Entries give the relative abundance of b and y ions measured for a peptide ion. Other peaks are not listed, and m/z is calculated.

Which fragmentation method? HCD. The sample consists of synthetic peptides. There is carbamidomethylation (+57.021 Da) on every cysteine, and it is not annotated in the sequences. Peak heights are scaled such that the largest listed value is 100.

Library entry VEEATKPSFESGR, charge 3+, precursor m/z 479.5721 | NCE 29
MZ=229.118|INT=35 [b2]
MZ=319.172|INT=10 [y3]
MZ=358.161|INT=3 [b3]
MZ=390.188|INT=7 [y7++]
MZ=448.215|INT=6 [y4]
MZ=454.235|INT=14 [y8++]
MZ=504.759|INT=8 [y9++]
MZ=540.278|INT=22 [y10++]
MZ=595.283|INT=4 [y5]
MZ=604.799|INT=71 [y11++]
MZ=669.320|INT=47 [y12++]
MZ=682.315|INT=6 [y6]
MZ=779.368|INT=100 [y7]
MZ=907.463|INT=6 [y8]
MZ=1008.511|INT=4 [y9]

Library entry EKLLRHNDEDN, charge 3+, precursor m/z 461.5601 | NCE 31
MZ=133.061|INT=100 [y1]
MZ=248.088|INT=10 [y2]
MZ=258.145|INT=8 [b2]
MZ=371.229|INT=18 [b3]
MZ=389.240|INT=15 [b6++]
MZ=446.262|INT=13 [b7++]
MZ=484.313|INT=3 [b4]
MZ=503.775|INT=44 [b8++]
MZ=563.268|INT=6 [y9++]
MZ=568.296|INT=31 [b9++]
MZ=625.810|INT=73 [b10++]
MZ=640.414|INT=6 [b5]
MZ=777.473|INT=5 [b6]

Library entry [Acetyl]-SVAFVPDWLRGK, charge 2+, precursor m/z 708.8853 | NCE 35
MZ=147.113|INT=1 [y1]
MZ=229.118|INT=21 [b2]
MZ=300.155|INT=100 [b3]
MZ=360.235|INT=2 [y3]
MZ=436.243|INT=13 [y7++]
MZ=447.224|INT=24 [b4]
MZ=473.319|INT=3 [y4]
MZ=485.777|INT=3 [y8++]
MZ=546.292|INT=1 [b5]
MZ=594.830|INT=1 [y10++]
MZ=659.399|INT=24 [y5]
MZ=774.426|INT=4 [y6]
MZ=871.478|INT=83 [y7]
MZ=970.547|INT=17 [y8]
MZ=1117.615|INT=15 [y9]
MZ=1188.652|INT=6 [y10]

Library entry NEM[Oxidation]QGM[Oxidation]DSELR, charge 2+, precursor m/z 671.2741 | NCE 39
MZ=175.119|INT=56 [y1]
MZ=244.093|INT=41 [b2]
MZ=288.203|INT=93 [y2]
MZ=391.128|INT=24 [b3]
MZ=417.246|INT=19 [y3]
MZ=476.214|INT=3 [y8++]
MZ=504.278|INT=100 [y4]
MZ=619.305|INT=57 [y5]
MZ=766.340|INT=15 [y6]
MZ=823.361|INT=39 [y7]
MZ=951.420|INT=13 [y8]
MZ=1098.455|INT=3 [y9]

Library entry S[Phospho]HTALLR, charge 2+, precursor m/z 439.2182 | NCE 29
MZ=175.119|INT=44 [y1]
MZ=288.203|INT=11 [y2]
MZ=305.065|INT=22 [b2]
MZ=355.719|INT=10 [y6++]
MZ=401.287|INT=18 [y3]
MZ=406.112|INT=3 [b3]
MZ=472.324|INT=55 [y4]
MZ=477.149|INT=2 [b4]
MZ=573.372|INT=100 [y5]
MZ=590.233|INT=2 [b5]

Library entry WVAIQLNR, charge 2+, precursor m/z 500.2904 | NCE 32
MZ=175.119|INT=8 [y1]
MZ=286.155|INT=16 [b2]
MZ=289.162|INT=3 [y2]
MZ=322.198|INT=1 [y5++]
MZ=357.192|INT=8 [b3]
MZ=402.246|INT=6 [y3]
MZ=530.305|INT=15 [y4]
MZ=643.389|INT=21 [y5]
MZ=714.426|INT=100 [y6]
MZ=813.494|INT=21 [y7]

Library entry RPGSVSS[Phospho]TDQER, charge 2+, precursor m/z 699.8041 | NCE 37
MZ=175.119|INT=50 [y1]
MZ=254.161|INT=80 [b2]
MZ=304.162|INT=5 [y2]
MZ=311.183|INT=2 [b3]
MZ=398.215|INT=6 [b4]
MZ=432.220|INT=100 [y3]
MZ=497.283|INT=7 [b5]
MZ=547.247|INT=7 [y4]
MZ=584.315|INT=4 [b6]
MZ=648.295|INT=6 [y5]
MZ=967.388|INT=4 [b9]

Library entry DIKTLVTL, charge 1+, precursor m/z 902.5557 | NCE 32
MZ=229.118|INT=11 [b2]
MZ=233.150|INT=11 [y2]
MZ=357.213|INT=28 [b3]
MZ=458.261|INT=100 [b4]
MZ=571.345|INT=73 [b5]
MZ=670.413|INT=62 [b6]
MZ=674.445|INT=26 [y6]
MZ=771.461|INT=16 [b7]

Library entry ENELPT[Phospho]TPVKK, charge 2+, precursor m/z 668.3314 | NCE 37
MZ=147.113|INT=23 [y1]
MZ=244.093|INT=88 [b2]
MZ=275.208|INT=40 [y2]
MZ=373.135|INT=100 [b3]
MZ=374.276|INT=4 [y3]
MZ=425.725|INT=8 [y7++]
MZ=471.329|INT=84 [y4]
MZ=486.219|INT=3 [b4]
MZ=572.377|INT=24 [y5]
MZ=850.443|INT=10 [y7]
MZ=963.527|INT=6 [y8]

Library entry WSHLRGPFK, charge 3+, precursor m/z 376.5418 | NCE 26
MZ=147.113|INT=19 [y1]
MZ=274.119|INT=2 [b2]
MZ=294.181|INT=3 [y2]
MZ=302.682|INT=2 [y5++]
MZ=359.224|INT=5 [y6++]
MZ=391.234|INT=2 [y3]
MZ=417.722|INT=2 [b7++]
MZ=427.753|INT=35 [y7++]
MZ=448.255|INT=6 [y4]
MZ=471.269|INT=100 [y8++]
MZ=491.256|INT=15 [b8++]
MZ=604.357|INT=7 [y5]
MZ=717.441|INT=23 [y6]

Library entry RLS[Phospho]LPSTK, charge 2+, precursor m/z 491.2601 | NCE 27
MZ=147.113|INT=91 [y1]
MZ=248.160|INT=65 [y2]
MZ=270.192|INT=48 [b2]
MZ=335.193|INT=22 [y3]
MZ=432.245|INT=100 [y4]
MZ=437.191|INT=5 [b3]
MZ=545.329|INT=53 [y5]
MZ=550.275|INT=28 [b4]
MZ=712.328|INT=14 [y6]
MZ=734.360|INT=19 [b6]
MZ=835.407|INT=12 [b7]

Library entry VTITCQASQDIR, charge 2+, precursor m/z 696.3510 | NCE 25
MZ=175.119|INT=26 [y1]
MZ=201.123|INT=31 [b2]
MZ=288.203|INT=34 [y2]
MZ=314.207|INT=5 [b3]
MZ=403.230|INT=12 [y3]
MZ=415.255|INT=20 [b4]
MZ=489.227|INT=20 [y8++]
MZ=531.289|INT=11 [y4]
MZ=539.751|INT=35 [y9++]
MZ=575.286|INT=4 [b5]
MZ=596.293|INT=46 [y10++]
MZ=618.321|INT=51 [y5]
MZ=646.817|INT=17 [y11++]
MZ=689.358|INT=50 [y6]
MZ=703.344|INT=8 [b6]
MZ=774.381|INT=9 [b7]
MZ=817.416|INT=42 [y7]
MZ=861.413|INT=2 [b8]
MZ=977.447|INT=78 [y8]
MZ=989.472|INT=2 [b9]
MZ=1078.495|INT=100 [y9]
MZ=1191.579|INT=25 [y10]
MZ=1217.583|INT=3 [b11]
MZ=1292.626|INT=2 [y11]